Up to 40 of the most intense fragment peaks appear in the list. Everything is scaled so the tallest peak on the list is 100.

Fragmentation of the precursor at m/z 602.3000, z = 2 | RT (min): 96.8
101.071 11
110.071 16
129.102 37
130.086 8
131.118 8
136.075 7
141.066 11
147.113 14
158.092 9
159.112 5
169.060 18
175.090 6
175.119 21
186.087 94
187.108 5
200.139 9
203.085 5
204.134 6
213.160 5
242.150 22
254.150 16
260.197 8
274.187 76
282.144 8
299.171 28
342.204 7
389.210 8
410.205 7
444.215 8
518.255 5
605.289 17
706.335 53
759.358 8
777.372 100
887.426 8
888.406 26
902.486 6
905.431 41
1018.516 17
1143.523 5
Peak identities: y1 at 175.119 | y2 at 274.187 | y3 at 389.210 | y4 at 518.255 | y5 at 605.289 | y6 at 706.335 | y7 at 777.372 | y8 at 905.431 | y9 at 1018.516 | b2 at 186.087 | b3 at 299.171 | y7-18 at 759.358 | y8-18 at 887.426 | y8-17 at 888.406 | y8-18^2 at 444.215 | b2-17 at 169.060 | b3-17 at 282.144 | b4-17 at 410.205 | a2 at 158.092 | internal LQ at 242.150 | immonium Q at 101.071
ID: ANLQATSEDVR (confidence 0.99)
Chemical formula: C48H82N16O20 | Calculated mass: 1202.5891 Da | Intensity explained: 76% | Bond coverage: 9 of 10 | Neutral mass: 1202.585 Da

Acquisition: Derived from Homo sapiens. Digestion of the proteins employed trypsin. Ions fragmented via HCD.